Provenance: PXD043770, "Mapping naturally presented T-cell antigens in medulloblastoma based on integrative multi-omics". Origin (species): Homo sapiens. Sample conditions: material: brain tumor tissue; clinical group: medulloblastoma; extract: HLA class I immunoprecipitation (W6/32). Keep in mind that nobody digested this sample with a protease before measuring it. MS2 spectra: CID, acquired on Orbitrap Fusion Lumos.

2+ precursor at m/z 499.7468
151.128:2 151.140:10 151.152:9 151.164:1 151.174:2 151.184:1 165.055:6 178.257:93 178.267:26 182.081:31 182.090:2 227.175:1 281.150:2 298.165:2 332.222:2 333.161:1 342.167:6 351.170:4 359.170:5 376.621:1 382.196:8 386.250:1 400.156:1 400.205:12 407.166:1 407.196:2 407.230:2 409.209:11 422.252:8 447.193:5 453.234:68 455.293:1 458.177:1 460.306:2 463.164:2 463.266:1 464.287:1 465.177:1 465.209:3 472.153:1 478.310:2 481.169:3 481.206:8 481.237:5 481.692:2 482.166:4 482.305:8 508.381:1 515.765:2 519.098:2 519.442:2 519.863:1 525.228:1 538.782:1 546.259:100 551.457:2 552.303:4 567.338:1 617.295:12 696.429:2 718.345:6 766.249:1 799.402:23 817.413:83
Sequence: DM[+15.9949]ALVATVY (0.99)
Modified residues: oxidation on M2 | Molecular formula: C44H71N9O15S | Mass error: +0.0 ppm | Matched intensity: 55% | Order not shown by the fragments: D1-L4
Assigned peaks: 182.081 = y1, 281.150 = y2, 382.196 = y3, 453.234 = y4, 552.303 = y5, 447.193 = b4, 546.259 = b5, 617.295 = b6, 718.345 = b7, 817.413 = b8, 799.402 = b8-H2O